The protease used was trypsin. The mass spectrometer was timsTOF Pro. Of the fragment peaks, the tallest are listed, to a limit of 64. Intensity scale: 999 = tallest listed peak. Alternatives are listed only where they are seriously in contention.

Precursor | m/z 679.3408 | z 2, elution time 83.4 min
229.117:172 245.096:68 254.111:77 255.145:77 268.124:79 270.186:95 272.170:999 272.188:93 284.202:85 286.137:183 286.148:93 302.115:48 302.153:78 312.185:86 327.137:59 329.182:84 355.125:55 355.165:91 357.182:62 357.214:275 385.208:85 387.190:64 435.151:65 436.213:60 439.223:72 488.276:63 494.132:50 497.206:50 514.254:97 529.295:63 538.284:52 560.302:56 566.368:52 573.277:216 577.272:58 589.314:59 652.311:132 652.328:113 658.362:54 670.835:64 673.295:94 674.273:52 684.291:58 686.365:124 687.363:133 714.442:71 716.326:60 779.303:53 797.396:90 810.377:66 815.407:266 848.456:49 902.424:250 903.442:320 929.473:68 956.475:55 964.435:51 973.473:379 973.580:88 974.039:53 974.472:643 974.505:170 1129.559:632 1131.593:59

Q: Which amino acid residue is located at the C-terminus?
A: Arginine, written R.

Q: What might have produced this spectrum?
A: DLGVASELWDPR (prob. 99%)

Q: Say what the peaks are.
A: 229.117 b2+, 255.145 y2-NH3+, 268.124 b3-H2O+, 272.170 y2+, 286.137 b3+, 302.115 int. WD, 357.214 a4+, 385.208 b4+, 387.190 int. VASE, 573.277 y4+, 670.835 precursor-NH3++, 686.365 y5+, 797.396 y6-H2O+, 815.407 y6+, 902.424 y7+, 973.473 y8+, 1129.559 y10+

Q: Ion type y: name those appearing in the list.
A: y2, y4, y5, y6, y7, y8 and y10.